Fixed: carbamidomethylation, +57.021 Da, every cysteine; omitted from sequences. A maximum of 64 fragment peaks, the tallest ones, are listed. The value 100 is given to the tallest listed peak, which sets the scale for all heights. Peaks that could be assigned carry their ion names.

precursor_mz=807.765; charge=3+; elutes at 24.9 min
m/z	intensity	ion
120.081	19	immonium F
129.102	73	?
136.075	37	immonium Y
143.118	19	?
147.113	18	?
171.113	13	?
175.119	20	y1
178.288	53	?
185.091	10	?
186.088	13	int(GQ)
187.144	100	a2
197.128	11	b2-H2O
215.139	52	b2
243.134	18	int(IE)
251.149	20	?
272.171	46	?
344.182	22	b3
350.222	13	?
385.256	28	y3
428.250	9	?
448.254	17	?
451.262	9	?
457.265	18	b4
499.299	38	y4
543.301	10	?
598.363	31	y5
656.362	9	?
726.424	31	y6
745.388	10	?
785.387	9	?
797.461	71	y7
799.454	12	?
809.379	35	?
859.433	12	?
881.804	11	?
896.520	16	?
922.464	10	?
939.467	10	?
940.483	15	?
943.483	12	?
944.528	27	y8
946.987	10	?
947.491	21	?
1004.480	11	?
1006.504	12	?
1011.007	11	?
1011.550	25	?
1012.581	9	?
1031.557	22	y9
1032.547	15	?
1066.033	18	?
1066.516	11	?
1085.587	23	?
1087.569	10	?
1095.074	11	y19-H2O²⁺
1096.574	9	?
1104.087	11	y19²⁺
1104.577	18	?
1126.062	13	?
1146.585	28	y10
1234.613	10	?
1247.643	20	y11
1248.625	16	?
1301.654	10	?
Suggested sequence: TIELLKGQQYTDSFAQVNPLR - confident, 99%
Calculated mass: 2420.2700 Da | Explained intensity: 46% | Bonds covered: 13 of 20 | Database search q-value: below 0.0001

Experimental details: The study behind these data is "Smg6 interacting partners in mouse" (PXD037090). The sample was prepared from Mus musculus. Conditions of this sample: material: chromatoid body from testis; genotype: Smg6 germ-cell conditional knockout (Ngn3-Cre); extract: DDX4 immunoprecipitation (chromatoid body isolation). Proteolytic enzyme: trypsin. Instrument used: LTQ Orbitrap Elite. Fragmentation used: HCD.